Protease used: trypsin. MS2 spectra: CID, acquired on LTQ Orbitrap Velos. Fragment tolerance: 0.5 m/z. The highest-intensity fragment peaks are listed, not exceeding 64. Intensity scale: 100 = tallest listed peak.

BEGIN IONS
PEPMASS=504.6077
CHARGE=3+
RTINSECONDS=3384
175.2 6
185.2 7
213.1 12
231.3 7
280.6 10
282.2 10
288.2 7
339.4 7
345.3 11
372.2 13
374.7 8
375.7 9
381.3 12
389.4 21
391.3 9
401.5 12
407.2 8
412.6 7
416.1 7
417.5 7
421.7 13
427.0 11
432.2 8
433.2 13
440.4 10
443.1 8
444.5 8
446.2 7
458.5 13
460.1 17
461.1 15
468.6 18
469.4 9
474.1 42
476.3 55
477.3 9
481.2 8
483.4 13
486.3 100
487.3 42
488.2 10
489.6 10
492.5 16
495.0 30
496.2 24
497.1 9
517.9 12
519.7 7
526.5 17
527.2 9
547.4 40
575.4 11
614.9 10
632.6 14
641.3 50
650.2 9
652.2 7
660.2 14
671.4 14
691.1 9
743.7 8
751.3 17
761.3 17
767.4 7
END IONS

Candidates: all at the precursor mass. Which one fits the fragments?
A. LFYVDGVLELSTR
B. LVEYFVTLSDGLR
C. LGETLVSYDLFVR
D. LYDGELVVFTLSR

B, namely LVEYFVTLSDGLR.

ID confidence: 99%
Assigned peaks: 641.3 = y11-H2O²⁺, 474.1 = b8-H2O²⁺, 547.4 = y5, 460.1 = y4, 751.3 = b6, 761.3 = y7, 660.2 = y6 or b12-H2O²⁺, 483.4 = b8²⁺, 381.3 = y7²⁺, 213.1 = b2, 345.3 = y3, 427.0 = b7²⁺, 650.2 = y11²⁺, 443.1 = y4-NH3, 288.2 = y2, 652.2 = b5, 185.2 = a2, 175.2 = y1